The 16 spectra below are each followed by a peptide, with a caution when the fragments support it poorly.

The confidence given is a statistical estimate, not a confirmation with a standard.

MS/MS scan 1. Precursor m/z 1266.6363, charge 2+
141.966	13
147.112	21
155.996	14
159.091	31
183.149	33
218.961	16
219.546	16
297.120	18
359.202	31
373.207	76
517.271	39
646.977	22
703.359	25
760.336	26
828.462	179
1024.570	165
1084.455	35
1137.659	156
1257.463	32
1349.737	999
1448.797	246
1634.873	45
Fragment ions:
mz,ion
359.20,y3 +PSR
517.27,y5 +SA
828.46,y8 +PTI
1024.57,y10 +PV
1137.66,y11 +L
1349.74,y13 +PD
1448.80,y14 +V
1084.46,b10
373.21,TISA internal
Candidate: FFEQGSSDSVVPDLPVPTISAPSR
Estimated confidence: probable, 90%
Elemental formula: C113H174N28O38
Backbone bonds with an ion: 7 of 23
Source protein: LIM domain only protein 7 (LMO7, Q8WWI1)
Specificity: one end was not made by the enzyme

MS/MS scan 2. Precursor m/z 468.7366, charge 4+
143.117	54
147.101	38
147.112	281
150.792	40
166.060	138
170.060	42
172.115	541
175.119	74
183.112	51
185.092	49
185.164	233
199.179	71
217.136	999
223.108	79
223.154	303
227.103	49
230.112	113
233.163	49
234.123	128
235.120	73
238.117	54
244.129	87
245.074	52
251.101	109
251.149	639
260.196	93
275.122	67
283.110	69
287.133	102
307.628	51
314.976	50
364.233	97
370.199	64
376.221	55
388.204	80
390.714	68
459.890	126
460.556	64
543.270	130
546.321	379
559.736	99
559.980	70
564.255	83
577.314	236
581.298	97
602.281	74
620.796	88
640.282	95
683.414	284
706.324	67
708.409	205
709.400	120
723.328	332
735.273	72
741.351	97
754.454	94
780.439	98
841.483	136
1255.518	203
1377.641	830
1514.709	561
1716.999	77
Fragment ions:
mz,ion
147.11,y1 +K
260.20,y2 +L
546.32,y5 +SQA
780.44,y7 +PH
390.71,y7(2+)
564.26,y10(2+) +DEC
620.80,y11(2+) +L
1377.64,y12 +H
459.89,y12(3+)
1514.71,y13 +H
543.27,y14(3+) +I
217.14,a2
287.13,SQA internal
364.23,IIH internal
388.20,IHH internal
Candidate: MIIHHLDECPHSQALK
Estimated confidence: confident, 99%
Elemental formula: C81H130N24O23S2
Backbone bonds with an ion: 9 of 15
Source protein: Anterior gradient protein 2 homolog (AGR2, O95994)
Specificity: one end was not made by the enzyme

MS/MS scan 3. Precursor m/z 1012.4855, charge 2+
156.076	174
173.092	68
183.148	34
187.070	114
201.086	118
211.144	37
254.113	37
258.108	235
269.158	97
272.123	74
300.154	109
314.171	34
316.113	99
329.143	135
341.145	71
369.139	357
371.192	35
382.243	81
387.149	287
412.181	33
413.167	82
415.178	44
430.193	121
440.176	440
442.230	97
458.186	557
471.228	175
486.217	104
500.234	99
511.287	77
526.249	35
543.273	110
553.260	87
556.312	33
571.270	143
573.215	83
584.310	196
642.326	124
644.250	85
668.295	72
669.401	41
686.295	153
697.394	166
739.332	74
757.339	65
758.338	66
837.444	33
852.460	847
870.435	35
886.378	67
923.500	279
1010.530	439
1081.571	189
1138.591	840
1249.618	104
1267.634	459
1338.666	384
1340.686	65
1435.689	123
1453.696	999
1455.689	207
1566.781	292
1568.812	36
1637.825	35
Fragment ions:
mz,ion
156.08,y1 +H
269.16,y2 +L
382.24,y3 +L
511.29,y4 +E
642.33,y5 +M
852.46,y7 +PL
923.50,y8 +A
1010.53,y9 +S
1081.57,y10 +A
1138.59,y11 +G
1267.63,y12 +E
1338.67,y13 +A
1453.70,y14 +D
1566.78,y15 +I
1637.83,y16 +A
201.09,b2 +EA
272.12,b3 +A
387.15,b4 +D
458.19,b5 +A
571.27,b6 +I
686.30,b7 +D
757.34,b8 +A
886.38,b9 +E
1249.62,y12-18
1435.69,y14-18
254.11,b3-18
369.14,b4-18
440.18,b5-18
553.26,b6-18
173.09,a2
430.19,a5
543.27,a6
183.15,PL-28 internal
187.07,AD internal
211.14,PL internal
258.11,AAD internal
300.15,DAI internal
316.11,DAE internal
329.14,AADA internal
371.19,ADAI internal
415.18,DAID internal
471.23,PLME internal
584.31,PLMEL internal
697.39,PLMELL internal
Candidate: EAADAIDAEGASAPLMELLH
Estimated confidence: confident, 99%
Elemental formula: C86H138N22O32S
Backbone bonds with an ion: 17 of 19
Source protein: Junction plakoglobin (JUP, P14923)
Specificity: one end was not made by the enzyme

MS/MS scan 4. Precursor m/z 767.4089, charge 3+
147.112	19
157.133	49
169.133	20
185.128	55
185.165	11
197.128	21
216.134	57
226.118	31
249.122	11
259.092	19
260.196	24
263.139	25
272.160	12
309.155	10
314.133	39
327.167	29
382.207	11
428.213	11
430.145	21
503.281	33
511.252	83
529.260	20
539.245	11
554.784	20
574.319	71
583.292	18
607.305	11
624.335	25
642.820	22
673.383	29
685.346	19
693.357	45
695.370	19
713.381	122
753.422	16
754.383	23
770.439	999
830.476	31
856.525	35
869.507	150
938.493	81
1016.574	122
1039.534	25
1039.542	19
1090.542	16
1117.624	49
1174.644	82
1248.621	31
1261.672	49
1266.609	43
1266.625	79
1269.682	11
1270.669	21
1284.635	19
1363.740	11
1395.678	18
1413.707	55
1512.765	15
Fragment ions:
mz,ion
147.11,y1 +K
260.20,y2 +L
503.28,y4 +NE
574.32,y5 +A
673.38,y6 +V
770.44,y7 +P
869.51,y8 +V
1016.57,y9 +F
1117.62,y10 +T
1174.64,y11 +G
1261.67,y12 +S
185.13,b2 +LA
272.16,b3 +S
713.38,b7
938.49,b9 +PQ
1039.54,b10 +T
1284.64,b13 +SGT
642.82,b13(2+)
695.37,b7-18
554.78,b11-18(2+)
583.29,b12-18(2+)
1266.63,b13-18
1413.71,b14-18
1512.77,b15-18
157.13,a2
169.13,VP-28 internal
197.13,VP internal
216.13,SK internal
226.12,PQ internal
249.12,TF internal
309.16,TPQ-18 internal
314.13,PDT internal
327.17,TPQ internal
382.21,PVAN internal
428.21,SKPD internal
511.25,PVANE internal
539.25,PDTPQ internal
624.34,PVANEL internal
Candidate: LASKPDTPQTSGTFVPVANELK
Estimated confidence: confident, 99%
Elemental formula: C102H166N26O34
Backbone bonds with an ion: 15 of 21
Source protein: Unconventional myosin-Id (MYO1D, O94832)
Specificity: one end was not made by the enzyme

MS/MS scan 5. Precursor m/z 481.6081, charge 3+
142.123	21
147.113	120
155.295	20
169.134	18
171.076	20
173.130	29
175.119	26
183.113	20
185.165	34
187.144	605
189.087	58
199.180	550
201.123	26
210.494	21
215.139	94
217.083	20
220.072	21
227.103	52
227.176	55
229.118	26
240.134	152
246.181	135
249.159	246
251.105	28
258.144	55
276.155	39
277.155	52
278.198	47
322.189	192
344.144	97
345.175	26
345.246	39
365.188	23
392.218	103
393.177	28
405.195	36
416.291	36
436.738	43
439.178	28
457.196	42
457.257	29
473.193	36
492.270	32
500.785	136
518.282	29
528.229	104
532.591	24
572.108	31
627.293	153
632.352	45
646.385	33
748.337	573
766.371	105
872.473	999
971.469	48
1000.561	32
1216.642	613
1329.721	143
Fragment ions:
mz,ion
147.11,y1 +K
246.18,y2 +V
345.25,y3 +V
173.13,y3(2+)
416.29,y4 +A
646.39,y6 +TE
872.47,y8 +PE
436.74,y8(2+)
1000.56,y9 +K
500.79,y9(2+)
1216.64,y11 +SE
1329.72,y12 +I
227.18,b2 +LI
492.27,y9-17(2+)
199.18,a2
183.11,IS-18 internal
189.09,SE-28 internal
201.12,IS internal
217.08,SE internal
227.10,PE internal
240.13,EK-18 internal
258.14,EK internal
345.18,SEK internal
457.20,PETE internal
528.23,PETEA internal
Candidate: LISEKPETEAVVK
Estimated confidence: confident, 99%
Elemental formula: C64H111N15O22
Backbone bonds with an ion: 9 of 12
Source protein: Spectrin beta chain, non-erythrocytic 1 (SPTBN1, Q01082)
Specificity: one end was not made by the enzyme

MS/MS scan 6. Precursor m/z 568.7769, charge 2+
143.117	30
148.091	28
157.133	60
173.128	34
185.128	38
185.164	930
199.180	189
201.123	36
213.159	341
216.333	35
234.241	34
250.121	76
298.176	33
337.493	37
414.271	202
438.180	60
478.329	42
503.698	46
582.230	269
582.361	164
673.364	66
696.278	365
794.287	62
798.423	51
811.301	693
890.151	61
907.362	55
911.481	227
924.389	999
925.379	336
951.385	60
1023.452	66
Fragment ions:
mz,ion
250.12,y2 +CK
438.18,y4 +GM
582.23,y6 +GS
696.28,y7 +N
811.30,y8 +D
924.39,y9 +I
1023.45,y10 +V
213.16,b2 +LV
794.29,y8-17
907.36,y9-17
185.16,a2
Candidate: LVIDNGSGMCK
Estimated confidence: confident, 99%
Elemental formula: C46H81N13O16S2
Backbone bonds with an ion: 7 of 10
Specificity: one end was not made by the enzyme

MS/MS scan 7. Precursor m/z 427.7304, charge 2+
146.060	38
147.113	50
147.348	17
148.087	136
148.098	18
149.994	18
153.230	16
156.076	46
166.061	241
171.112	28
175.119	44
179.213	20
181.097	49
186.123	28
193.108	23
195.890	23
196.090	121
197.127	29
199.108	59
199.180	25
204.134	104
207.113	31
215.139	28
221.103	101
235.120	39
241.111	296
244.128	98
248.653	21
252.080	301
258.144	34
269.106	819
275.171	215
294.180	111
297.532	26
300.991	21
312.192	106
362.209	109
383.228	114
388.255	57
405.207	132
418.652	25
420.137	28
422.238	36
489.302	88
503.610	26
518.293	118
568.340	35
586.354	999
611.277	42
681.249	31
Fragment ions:
mz,ion
147.11,y1 +K
204.13,y2 +G
275.17,y3 +A
388.26,y4 +L
489.30,y5 +T
586.35,y6 +P
362.21,y7(2+) +H
269.11,b2 +MH
186.12,y2-18
258.14,y3-17
568.34,y6-18
241.11,a2
171.11,PT-28 internal
181.10,PT-18 internal
197.13,TL-18 internal
199.11,PT internal
215.14,TL internal
235.12,HP internal
294.18,PTL-18 internal
312.19,PTL internal
383.23,PTLA internal
Candidate: MHPTLAGK
Estimated confidence: confident, 99%
Elemental formula: C37H63N11O10S
Backbone bonds with an ion: 7 of 7
Specificity: one end was not made by the enzyme

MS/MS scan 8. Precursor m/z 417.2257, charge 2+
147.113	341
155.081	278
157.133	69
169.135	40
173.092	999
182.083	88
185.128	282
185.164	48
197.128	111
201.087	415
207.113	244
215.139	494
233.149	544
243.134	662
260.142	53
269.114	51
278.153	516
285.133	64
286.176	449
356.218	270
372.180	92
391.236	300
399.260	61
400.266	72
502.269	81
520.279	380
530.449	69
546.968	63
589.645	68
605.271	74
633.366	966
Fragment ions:
mz,ion
147.11,y1 +K
278.15,y2 +M
391.24,y3 +I
520.28,y4 +E
633.37,y5 +I
201.09,b2 +AE
260.14,y2-18
502.27,y4-18
173.09,a2
286.18,a3
215.14,EI-28 internal
243.13,EI internal
356.22,IEI internal
Candidate: AEIEIMK
Estimated confidence: confident, 99%
Elemental formula: C36H64N8O12S
Backbone bonds with an ion: 5 of 6
Source protein: Insulin-like growth factor 2 mRNA-binding protein 2 (IGF2BP2, Q9Y6M1)
Specificity: one end was not made by the enzyme

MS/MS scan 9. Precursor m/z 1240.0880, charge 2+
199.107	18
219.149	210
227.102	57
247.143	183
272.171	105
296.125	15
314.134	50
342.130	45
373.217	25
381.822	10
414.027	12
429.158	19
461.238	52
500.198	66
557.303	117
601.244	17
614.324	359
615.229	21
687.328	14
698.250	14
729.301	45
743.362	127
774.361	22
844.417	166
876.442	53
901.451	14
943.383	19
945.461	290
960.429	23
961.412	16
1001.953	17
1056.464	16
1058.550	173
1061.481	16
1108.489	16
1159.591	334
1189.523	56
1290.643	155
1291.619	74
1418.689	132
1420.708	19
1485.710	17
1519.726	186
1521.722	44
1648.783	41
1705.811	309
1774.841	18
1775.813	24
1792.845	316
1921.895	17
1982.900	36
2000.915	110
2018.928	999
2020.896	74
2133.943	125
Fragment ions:
mz,ion
272.17,y2 +PR
373.22,y3 +T
557.30,y5 +PS
614.32,y6 +G
743.36,y7 +E
844.42,y8 +T
945.46,y9 +T
1058.55,y10 +L
1159.59,y11 +T
1290.64,y12 +M
1418.69,y13 +Q
1519.73,y14 +T
1648.78,y15 +E
1705.81,y16 +G
1792.85,y17 +S
1921.90,y18 +E
2018.93,y19 +P
2133.94,y20 +D
247.14,b2 +FV
461.24,b4 +VD
687.33,b6 +PE
774.36,b7 +S
960.43,b9 +GE
1061.48,b10 +T
1189.52,b11 +Q
1774.84,y17-18
1775.81,y17-17
2000.92,y19-18
1108.49,y21-17(2+)
219.15,a2
199.11,TP internal
227.10,PE internal
296.13,PES-18 internal
314.13,PES internal
342.13,DPE internal
429.16,DPES internal
500.20,PESGE internal
601.24,PESGET internal
Candidate: FVVDPESGETQMTLTTEGPSTPR
Estimated confidence: confident, 99%
Elemental formula: C105H167N27O40S
Backbone bonds with an ion: 19 of 22
Source protein: Serine/threonine-protein kinase/endoribonuclease IRE2 (ERN2, Q76MJ5)
Specificity: one end was not made by the enzyme

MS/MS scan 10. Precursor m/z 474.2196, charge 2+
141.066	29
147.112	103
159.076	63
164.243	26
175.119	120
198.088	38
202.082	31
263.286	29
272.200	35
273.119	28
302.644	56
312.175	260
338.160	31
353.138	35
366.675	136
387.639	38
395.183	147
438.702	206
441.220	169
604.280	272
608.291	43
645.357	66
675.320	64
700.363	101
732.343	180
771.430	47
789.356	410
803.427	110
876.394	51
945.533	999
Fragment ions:
mz,ion
175.12,y1 +R
312.18,y2 +H
441.22,y3 +E
604.28,y4 +Y
302.64,y4(2+)
675.32,y5 +A
338.16,y5(2+)
732.34,y6 +G
366.68,y6(2+)
789.36,y7 +G
395.18,y7(2+)
876.39,y8 +S
438.70,y8(2+)
159.08,b2 +AS
273.12,b4 +GG
141.07,b2-18
198.09,b3-18
202.08,SGG internal
Candidate: ASGGAYEHR
Estimated confidence: confident, 99%
Elemental formula: C39H58N14O14
Backbone bonds with an ion: 8 of 8
Source protein: Heterogeneous nuclear ribonucleoprotein H (HNRNPH1, P31943)
Specificity: one end was not made by the enzyme

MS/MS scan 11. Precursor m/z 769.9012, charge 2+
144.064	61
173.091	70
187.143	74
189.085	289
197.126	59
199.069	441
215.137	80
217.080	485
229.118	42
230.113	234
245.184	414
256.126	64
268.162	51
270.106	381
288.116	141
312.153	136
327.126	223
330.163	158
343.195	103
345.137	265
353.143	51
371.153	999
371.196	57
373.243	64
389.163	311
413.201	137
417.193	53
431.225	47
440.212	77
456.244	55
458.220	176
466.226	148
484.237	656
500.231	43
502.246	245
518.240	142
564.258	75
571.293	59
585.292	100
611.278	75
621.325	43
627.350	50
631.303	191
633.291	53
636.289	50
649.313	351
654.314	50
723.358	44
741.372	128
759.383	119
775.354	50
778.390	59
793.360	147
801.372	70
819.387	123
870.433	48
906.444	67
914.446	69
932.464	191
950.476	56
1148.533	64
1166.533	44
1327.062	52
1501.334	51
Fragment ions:
mz,ion
245.18,y2 +LL
373.24,y3 +Q
217.08,b2 +DT
288.12,b3 +A
389.16,b4 +T
502.25,b5 +L
649.31,b6 +F
950.48,b9 +STL
199.07,b2-18
270.11,b3-18
371.15,b4-18
484.24,b5-18
631.30,b6-18
819.39,b8-18
932.46,b9-18
1148.53,b11-18
189.09,a2
173.09,TA internal
187.14,TL-28 internal
197.13,TL-18 internal
215.14,TL internal
229.12,LD internal
230.11,TQ internal
312.15,TLD-18 internal
327.13,DTQ-18 internal
330.16,TLD internal
343.20,TQL internal
345.14,DTQ internal
417.19,STLD internal
458.22,LDTQ internal
Candidate: DTATLFSTLDTQLL
Estimated confidence: confident, 99%
Elemental formula: C68H111N15O25
Backbone bonds with an ion: 8 of 13
Source protein: Serine/threonine-protein kinase/endoribonuclease IRE2 (ERN2, Q76MJ5)
Specificity: one end was not made by the enzyme

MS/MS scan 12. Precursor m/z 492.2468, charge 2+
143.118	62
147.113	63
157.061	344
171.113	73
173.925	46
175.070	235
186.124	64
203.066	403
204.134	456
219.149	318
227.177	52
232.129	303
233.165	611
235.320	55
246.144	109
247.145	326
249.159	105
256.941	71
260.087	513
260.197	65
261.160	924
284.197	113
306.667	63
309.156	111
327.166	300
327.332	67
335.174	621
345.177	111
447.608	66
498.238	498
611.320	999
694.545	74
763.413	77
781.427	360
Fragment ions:
mz,ion
147.11,y1 +K
204.13,y2 +G
335.17,y3 +M
498.24,y4 +Y
611.32,y5 +L
781.43,y7 +GI
203.07,b2 +SD
260.09,b3 +G
186.12,y2-18
175.07,a2
143.12,GI-28 internal
171.11,GI internal
227.18,IL internal
284.20,GIL internal
Candidate: SDGILYMGK
Estimated confidence: confident, 99%
Elemental formula: C43H70N10O14S
Backbone bonds with an ion: 7 of 8
Source protein: Serine/threonine-protein kinase/endoribonuclease IRE1 (ERN1, O75460)
Specificity: one end was not made by the enzyme

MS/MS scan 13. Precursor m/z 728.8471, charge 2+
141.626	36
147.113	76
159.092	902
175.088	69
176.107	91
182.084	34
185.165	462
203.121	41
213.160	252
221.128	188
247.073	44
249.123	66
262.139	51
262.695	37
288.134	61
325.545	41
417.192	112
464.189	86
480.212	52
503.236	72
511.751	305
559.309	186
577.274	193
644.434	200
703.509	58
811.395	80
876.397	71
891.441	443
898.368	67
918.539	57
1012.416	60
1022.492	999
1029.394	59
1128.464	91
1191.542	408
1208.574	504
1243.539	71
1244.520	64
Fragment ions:
mz,ion
147.11,y1 +K
262.14,y2 +D
559.31,y5 +LPS
811.40,y7 +HD
1022.49,y9 +PN
511.75,y9(2+)
1208.57,y10 +W
249.12,b2 +FT
503.24,y9-17(2+)
1191.54,y10-17
417.19,b3-18
221.13,a2
288.13,TW internal
464.19,PNHD internal
577.27,PNHDL internal
159.09,imm. W
Candidate: FTWPNHDLPSDK
Estimated confidence: confident, 99%
Elemental formula: C67H93N17O20
Backbone bonds with an ion: 6 of 11
Source protein: Unconventional myosin-Id (MYO1D, O94832)
Specificity: one end was not made by the enzyme

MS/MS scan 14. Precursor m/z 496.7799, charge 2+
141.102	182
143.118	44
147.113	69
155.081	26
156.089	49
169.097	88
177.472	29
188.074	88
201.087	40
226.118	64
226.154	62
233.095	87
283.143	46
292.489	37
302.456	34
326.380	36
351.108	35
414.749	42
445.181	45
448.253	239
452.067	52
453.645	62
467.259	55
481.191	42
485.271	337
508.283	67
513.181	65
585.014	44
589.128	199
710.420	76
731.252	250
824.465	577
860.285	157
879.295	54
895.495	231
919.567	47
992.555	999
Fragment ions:
mz,ion
147.11,y1 +K
485.27,y5
710.42,y7 +PK
824.47,y9 +GG
895.50,y10 +A
448.25,y10(2+)
169.10,b2 +PA
226.12,b3 +G
283.14,b4 +G
508.28,b6 +PK
467.26,y5-18
141.10,a2
992.56,parent
155.08,GP internal
226.15,PK internal
Candidate: PAGGPKPPSGK
Estimated confidence: confident, 99%
Elemental formula: C44H73N13O13
Backbone bonds with an ion: 6 of 10
Source protein: T-complex protein 1 subunit theta (CCT8, P50990)

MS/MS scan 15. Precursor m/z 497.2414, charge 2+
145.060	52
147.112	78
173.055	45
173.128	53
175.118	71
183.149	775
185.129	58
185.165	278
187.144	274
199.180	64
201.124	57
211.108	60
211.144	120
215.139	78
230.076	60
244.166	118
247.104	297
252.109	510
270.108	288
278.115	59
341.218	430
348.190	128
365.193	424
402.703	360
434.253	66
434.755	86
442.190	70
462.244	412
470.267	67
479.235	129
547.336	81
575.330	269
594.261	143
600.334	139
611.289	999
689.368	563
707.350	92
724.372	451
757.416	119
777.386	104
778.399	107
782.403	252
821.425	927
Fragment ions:
mz,ion
247.10,y2 +NN
611.29,y6
724.37,y7 +I
821.43,y8 +P
173.06,b2 +GD
270.11,b3 +P
230.08,y2-17
479.24,y4-18
594.26,y6-17
707.35,y7-17
402.70,y8-17(2+)
145.06,a2
183.15,PI-28 internal
211.14,PI internal
252.11,GGH internal
365.19,HIN internal
462.24,PIGGH internal
575.33,PIGGHI internal
Candidate: GDPIGGHINN
Estimated confidence: likely, 75%

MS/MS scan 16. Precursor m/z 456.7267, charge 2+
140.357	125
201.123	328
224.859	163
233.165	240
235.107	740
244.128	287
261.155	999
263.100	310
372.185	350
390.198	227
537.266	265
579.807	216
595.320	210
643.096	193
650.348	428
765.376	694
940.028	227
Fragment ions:
mz,ion
261.16,y2 +NK
390.20,y3 +E
537.27,y4 +F
650.35,y5 +L
765.38,y6 +D
263.10,b2 +FD
244.13,y2-17
372.19,y3-18
235.11,a2
Candidate: FDLFENK
Estimated confidence: confident, 99%
Elemental formula: C43H61N9O13
Backbone bonds with an ion: 5 of 6
Specificity: one end was not made by the enzyme

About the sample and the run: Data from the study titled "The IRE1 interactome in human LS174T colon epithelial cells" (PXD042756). The sample was taken from Homo sapiens. Protein cleavage by trypsin. The mass spectrometer was Q Exactive. The peak lists were processed by MaxQuant, which moves fragments of known charge to their 1+ m/z.